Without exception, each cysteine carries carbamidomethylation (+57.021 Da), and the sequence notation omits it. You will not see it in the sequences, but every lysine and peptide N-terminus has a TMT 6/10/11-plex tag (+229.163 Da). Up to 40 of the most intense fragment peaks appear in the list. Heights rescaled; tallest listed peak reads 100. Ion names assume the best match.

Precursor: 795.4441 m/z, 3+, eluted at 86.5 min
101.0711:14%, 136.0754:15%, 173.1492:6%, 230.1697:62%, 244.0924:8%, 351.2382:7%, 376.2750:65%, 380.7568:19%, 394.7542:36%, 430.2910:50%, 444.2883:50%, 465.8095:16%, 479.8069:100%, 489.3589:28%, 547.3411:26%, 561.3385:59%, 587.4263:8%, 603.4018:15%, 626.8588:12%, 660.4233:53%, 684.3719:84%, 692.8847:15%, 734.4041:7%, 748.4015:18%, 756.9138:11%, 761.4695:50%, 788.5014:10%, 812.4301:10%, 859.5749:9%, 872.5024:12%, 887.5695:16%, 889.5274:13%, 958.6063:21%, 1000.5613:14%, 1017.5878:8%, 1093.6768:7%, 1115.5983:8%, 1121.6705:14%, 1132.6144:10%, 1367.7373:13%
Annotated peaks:
376.2750,y1
489.3589,y2
603.4018,y3
660.4233,y4
761.4695,y5
889.5274,y6
1017.5878,y7
1132.6144,y8
587.4263,b1
351.2382,b2^2
788.5014,b3
394.7542,b3^2
887.5695,b4
444.2883,b4^2
958.6063,b5
479.8069,b5^2
1121.6705,b6
561.3385,b6^2
626.8588,b7^2
1367.7373,b8
684.3719,b8^2
748.4015,b9^2
812.4301,b10^2
872.5024,y6-NH3
1000.5613,y7-NH3
859.5749,a4
1093.6768,a6
244.0924,int(DQ)
101.0711,immonium Q
136.0754,immonium Y
230.1697,cleaved tag
First choice: KNSVAYMDQQTGNLK
Confidence: 99%
Precursor error: -1.4 ppm
Backbone bonds with an ion: 14 of 14
Source protein: Collagen alpha-1(I) chain (Col1a1, P11087)
Protein positions: 1360-1374
Organism: Mus musculus
Measured neutral mass: 2383.310 Da
Cleavage: one end was not made by the enzyme

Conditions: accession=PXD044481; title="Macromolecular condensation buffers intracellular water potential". This sample is of Mus musculus origin. Primary mouse lung fibroblasts were adapted for two weeks to different temperatures and medium osmolarities to study proteome and phosphoproteome adaptation to changes in water potential. Ten samples (five conditions in duplicate) were TMT-labelled, pooled and fractionated. Sample conditions: material: primary lung fibroblasts; tmt channels: control, hypoosmotic, hyperosmotic, low temperature, high temperature (duplicates) mixed in one run. Peptides were produced with trypsin as the protease. Data were collected with HCD fragmentation on Q Exactive.